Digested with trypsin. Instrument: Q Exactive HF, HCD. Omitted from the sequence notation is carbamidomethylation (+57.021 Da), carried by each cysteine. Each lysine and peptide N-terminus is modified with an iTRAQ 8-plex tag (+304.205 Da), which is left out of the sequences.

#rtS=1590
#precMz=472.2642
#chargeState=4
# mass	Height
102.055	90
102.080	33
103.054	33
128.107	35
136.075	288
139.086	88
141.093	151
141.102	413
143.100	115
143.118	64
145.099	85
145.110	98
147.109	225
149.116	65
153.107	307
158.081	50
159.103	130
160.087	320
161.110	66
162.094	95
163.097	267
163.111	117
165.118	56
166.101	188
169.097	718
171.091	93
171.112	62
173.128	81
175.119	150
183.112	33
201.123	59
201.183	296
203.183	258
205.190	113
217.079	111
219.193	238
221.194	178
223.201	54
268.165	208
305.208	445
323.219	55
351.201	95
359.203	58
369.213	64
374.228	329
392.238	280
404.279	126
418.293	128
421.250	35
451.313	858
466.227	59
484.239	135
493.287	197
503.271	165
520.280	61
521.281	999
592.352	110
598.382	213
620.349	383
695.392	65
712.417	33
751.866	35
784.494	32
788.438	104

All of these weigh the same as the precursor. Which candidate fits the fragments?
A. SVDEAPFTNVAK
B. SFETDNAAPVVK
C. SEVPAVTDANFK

It is C, SEVPAVTDANFK.

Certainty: 99%
What each peak is:
mz,ion
451.313,y1
598.382,y2
712.417,y3
392.238,b1
521.281,b2
620.349,b3
788.438,b5
695.392,y3-NH3
503.271,b2-H2O
493.287,a2
592.352,a3
268.165,int. VPA
102.055,immonium E
305.208,cleaved tag